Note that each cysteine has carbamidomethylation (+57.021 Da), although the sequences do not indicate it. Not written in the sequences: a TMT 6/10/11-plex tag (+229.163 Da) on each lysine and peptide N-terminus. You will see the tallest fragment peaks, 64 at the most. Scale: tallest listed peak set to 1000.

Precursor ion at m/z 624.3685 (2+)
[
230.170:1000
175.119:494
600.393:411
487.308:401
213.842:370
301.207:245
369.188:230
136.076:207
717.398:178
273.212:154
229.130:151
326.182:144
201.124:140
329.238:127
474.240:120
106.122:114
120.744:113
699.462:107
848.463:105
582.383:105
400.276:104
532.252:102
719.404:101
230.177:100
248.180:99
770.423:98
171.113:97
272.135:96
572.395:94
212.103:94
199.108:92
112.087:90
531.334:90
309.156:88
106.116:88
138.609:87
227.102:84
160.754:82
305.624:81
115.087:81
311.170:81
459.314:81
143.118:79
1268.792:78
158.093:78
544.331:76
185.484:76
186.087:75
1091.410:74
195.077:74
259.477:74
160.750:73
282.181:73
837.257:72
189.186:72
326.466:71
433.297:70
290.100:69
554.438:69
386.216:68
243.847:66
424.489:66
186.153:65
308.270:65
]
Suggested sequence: AVSIVYPNR
P(correct): 99%
Mods: only the fixed ones
Chemical formula: C54[13C]4H95N14[15N]O15
Calculated mass: 1246.7237 Da
Matched intensity: 49%
Backbone bonds with an ion: 7 of 8
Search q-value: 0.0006
Protein's organism: Drosophila melanogaster
Observed mass: 1246.722 Da
Residues the ladder does not order: P7-N8
What each peak is:
[
230.170:1000 cleaved tag
175.119:494 y1+
600.393:411 b4+
487.308:401 b3+
213.842:370 unassigned
301.207:245 b1+
369.188:230 y3-NH3+
136.076:207 imm. Y
717.398:178 unassigned
273.212:154 a1+
229.130:151 unassigned
326.182:144 unassigned
201.124:140 unassigned
329.238:127 unassigned
474.240:120 unassigned
106.122:114 unassigned
120.744:113 unassigned
699.462:107 b5+
848.463:105 y7+
582.383:105 b4-H2O+
400.276:104 b2+
532.252:102 y4-NH3+
719.404:101 unassigned
230.177:100 unassigned
248.180:99 unassigned
770.423:98 unassigned
171.113:97 unassigned
272.135:96 y2-NH3+
572.395:94 a4+
212.103:94 unassigned
199.108:92 unassigned
112.087:90 imm. R-NH3
531.334:90 unassigned
309.156:88 unassigned
106.116:88 unassigned
138.609:87 unassigned
227.102:84 unassigned
160.754:82 unassigned
305.624:81 unassigned
115.087:81 unassigned
311.170:81 unassigned
459.314:81 a3+
143.118:79 unassigned
1268.792:78 unassigned
158.093:78 y1-NH3+
544.331:76 unassigned
185.484:76 unassigned
186.087:75 unassigned
1091.410:74 unassigned
195.077:74 unassigned
259.477:74 unassigned
160.750:73 unassigned
282.181:73 unassigned
837.257:72 unassigned
189.186:72 unassigned
326.466:71 unassigned
433.297:70 unassigned
290.100:69 unassigned
554.438:69 unassigned
386.216:68 y3+
243.847:66 unassigned
424.489:66 unassigned
186.153:65 unassigned
308.270:65 unassigned
]

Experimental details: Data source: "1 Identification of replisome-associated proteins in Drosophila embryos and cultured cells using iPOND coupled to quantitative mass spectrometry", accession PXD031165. In terms of species, the sample is from Drosophila melanogaster. EdU pulse (about 10 min) or thymidine chase (30 min), formaldehyde fixation, click biotinylation, streptavidin capture; trypsin digestion, TMT10plex labelling, MudPIT LC-MS/MS on Exploris 480 (embryos) or Q Exactive HF (S2 cells), Proteome Discoverer search results. Experimental condition: material: whole embryos; time: 3-5 h after egg laying (post-MZT); extract: iPOND streptavidin pull-down of EdU-labelled nascent chromatin; multiplexed conditions: EdU pulse and thymidine chase replicates. Protease used: trypsin. Which fragmentation method? HCD.